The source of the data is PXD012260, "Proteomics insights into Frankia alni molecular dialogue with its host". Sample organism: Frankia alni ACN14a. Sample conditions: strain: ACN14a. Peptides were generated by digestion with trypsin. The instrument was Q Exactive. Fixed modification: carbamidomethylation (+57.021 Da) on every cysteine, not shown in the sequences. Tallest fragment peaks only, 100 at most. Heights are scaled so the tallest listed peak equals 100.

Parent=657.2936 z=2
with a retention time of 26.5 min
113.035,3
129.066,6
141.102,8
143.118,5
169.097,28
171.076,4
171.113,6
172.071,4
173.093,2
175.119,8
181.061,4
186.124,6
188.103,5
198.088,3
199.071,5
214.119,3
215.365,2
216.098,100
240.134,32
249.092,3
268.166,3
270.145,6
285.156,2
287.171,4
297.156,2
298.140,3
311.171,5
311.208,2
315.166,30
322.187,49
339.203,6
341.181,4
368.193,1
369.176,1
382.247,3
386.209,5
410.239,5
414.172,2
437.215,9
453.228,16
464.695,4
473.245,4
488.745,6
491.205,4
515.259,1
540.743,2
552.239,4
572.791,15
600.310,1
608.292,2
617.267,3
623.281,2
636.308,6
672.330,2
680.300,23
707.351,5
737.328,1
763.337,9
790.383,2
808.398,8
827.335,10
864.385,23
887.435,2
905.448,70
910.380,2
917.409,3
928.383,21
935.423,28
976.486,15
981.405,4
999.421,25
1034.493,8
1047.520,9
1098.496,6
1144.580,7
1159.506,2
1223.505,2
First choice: TNVATM[+15.9949]GADDFR
Posterior probability: 99%
Alternative assignments: none
Modified residues: oxidation on M6
Chemical formula: C53H84N16O21S
Protein match: Isocitrate dehydrogenase [NADP] (icd, Q0RKL6)
Position in protein: 171-182
Neutral mass: 1312.573 Da
Residues the ladder does not order: T1-N2
Fragment ions: 175.119 [y1 +R], 322.187 [y2 +F], 437.215 [y3 +D], 552.239 [y4 +D], 623.281 [y5 +A], 680.300 [y6 +G], 827.335 [y7 +M[+15.9949]], 414.172 [y7²⁺], 928.383 [y8 +T], 464.695 [y8²⁺], 999.421 [y9 +A], 1098.496 [y10 +V], 216.098 [b2 +TN], 315.166 [b3 +V], 763.337 [y7-CH4SO], 864.385 [y8-CH4SO], 910.380 [y8-H2O], 935.423 [y9-CH4SO], 981.405 [y9-H2O], 491.205 [y9-H2O²⁺], 1034.493 [y10-CH4SO], 540.743 [y10-H2O²⁺], 198.088 [b2-H2O], 199.071 [b2-NH3], 297.156 [b3-H2O], 298.140 [b3-NH3], 368.193 [b4-H2O], 369.176 [b4-NH3], 617.267 [b6-NH3], 188.103 [a2], 287.171 [a3], 129.066 [internal-GA], 173.093 [internal-AT], 186.124 [internal-NV-CO], 214.119 [internal-NV], 249.092 [internal-TM[+15.9949]], 285.156 [internal-NVA]
Apparently also in the isolation window: VAPAAPTAYSGGRP (2+, m/z 657.85): 171.113 [b2], 268.166 [b3], 339.203 [b4], 410.239 [b5], 473.245 [y5], 636.308 [y6], 707.351 [y7], 808.398 [y8], 905.448 [y9], 976.486 [y10], 1047.520 [y11], 1144.580 [y12]